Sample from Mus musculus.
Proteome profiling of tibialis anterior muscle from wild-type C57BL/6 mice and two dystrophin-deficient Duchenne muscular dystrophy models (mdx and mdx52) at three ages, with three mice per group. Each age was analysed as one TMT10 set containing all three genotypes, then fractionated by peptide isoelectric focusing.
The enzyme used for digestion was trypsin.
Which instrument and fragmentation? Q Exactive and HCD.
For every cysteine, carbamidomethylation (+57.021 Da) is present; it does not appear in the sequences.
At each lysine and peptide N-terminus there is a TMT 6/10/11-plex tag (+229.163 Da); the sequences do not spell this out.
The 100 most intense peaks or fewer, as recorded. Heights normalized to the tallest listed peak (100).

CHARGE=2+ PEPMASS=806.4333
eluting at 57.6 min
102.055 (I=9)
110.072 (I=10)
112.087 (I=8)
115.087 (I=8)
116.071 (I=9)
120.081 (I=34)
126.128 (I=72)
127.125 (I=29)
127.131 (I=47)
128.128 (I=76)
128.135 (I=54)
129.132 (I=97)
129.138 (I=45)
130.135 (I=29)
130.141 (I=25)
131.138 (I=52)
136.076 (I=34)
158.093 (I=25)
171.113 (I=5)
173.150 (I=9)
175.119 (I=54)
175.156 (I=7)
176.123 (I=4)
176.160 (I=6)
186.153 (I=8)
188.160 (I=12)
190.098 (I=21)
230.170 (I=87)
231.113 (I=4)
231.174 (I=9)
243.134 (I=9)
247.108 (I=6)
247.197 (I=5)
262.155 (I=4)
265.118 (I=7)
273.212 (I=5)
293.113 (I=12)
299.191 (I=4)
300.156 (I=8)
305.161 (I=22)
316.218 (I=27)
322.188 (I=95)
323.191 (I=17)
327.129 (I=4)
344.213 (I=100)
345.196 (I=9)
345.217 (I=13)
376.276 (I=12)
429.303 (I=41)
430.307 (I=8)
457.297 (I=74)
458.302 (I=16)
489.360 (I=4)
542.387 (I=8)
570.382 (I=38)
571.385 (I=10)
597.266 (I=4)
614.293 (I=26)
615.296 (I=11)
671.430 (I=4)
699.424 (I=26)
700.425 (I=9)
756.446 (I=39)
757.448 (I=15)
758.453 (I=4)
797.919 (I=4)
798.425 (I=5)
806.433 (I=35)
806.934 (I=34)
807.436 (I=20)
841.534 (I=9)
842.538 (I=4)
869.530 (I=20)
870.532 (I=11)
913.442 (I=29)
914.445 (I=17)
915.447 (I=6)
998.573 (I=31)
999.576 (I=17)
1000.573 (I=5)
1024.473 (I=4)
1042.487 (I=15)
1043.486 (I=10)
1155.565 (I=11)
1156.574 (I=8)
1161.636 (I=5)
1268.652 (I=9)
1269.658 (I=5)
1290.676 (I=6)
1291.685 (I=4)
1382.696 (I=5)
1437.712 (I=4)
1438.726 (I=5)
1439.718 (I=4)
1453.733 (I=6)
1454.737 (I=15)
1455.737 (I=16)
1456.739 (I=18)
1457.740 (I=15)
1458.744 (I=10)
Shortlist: {"NLIEGLEYEFR": "99%"}
Calculated monoisotopic mass: 1610.8507 Da; Matched intensity: 88%; Backbone bonds with an ion: 10 of 10; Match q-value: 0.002; Protein match: Titin (Ttn, A2ASS6); Order taken from the database: none
Peak annotations: 102.055 imm(E); 112.087 imm(R-NH3); 120.081 imm(F); 126.128 reporter ion; 127.125 reporter ion; 127.131 reporter ion; 128.128 reporter ion; 128.135 reporter ion; 129.132 reporter ion; 129.138 reporter ion; 130.135 reporter ion; 130.141 reporter ion; 131.138 reporter ion; 136.076 imm(Y); 158.093 y_1-NH3; 171.113 internal-GL; 175.119 y_1; 176.123 y_1 iso1; 230.170 intact tag; 231.174 intact tag iso1; 243.134 internal-IE; 265.118 internal-EY-CO; 293.113 internal-EY; 300.156 internal-IEG; 305.161 y_2-NH3; 316.218 a_1; 322.188 y_2; 323.191 y_2 iso1; 344.213 b_1; 345.217 b_1 iso1; 429.303 a_2; 430.307 a_2 iso1; 457.297 b_2; 458.302 b_2 iso1; 542.387 a_3; 570.382 b_3; 571.385 b_3 iso1; 597.266 y_4-NH3; 614.293 y_4; 615.296 y_4 iso1; 671.430 a_4; 699.424 b_4; 700.425 b_4 iso1; 756.446 b_5; 757.448 b_5 iso1; 758.453 b_5 iso2; 797.919 precursor-NH3 2+; 798.425 precursor-NH3 2+ iso1; 806.433 precursor 2+; 806.934 precursor 2+ iso1; 807.436 precursor 2+ iso2; 841.534 a_6; 842.538 a_6 iso1; 869.530 b_6; 870.532 b_6 iso1; 913.442 y_7; 914.445 y_7 iso1; 915.447 y_7 iso2; 998.573 b_7; 999.576 b_7 iso1; 1000.573 b_7 iso2; 1024.473 y_8-H2O; 1042.487 y_8; 1043.486 y_8 iso1; 1155.565 y_9; 1156.574 y_9 iso1; 1161.636 b_8; 1268.652 y_10; 1269.658 y_10 iso1; 1290.676 b_9; 1291.685 b_9 iso1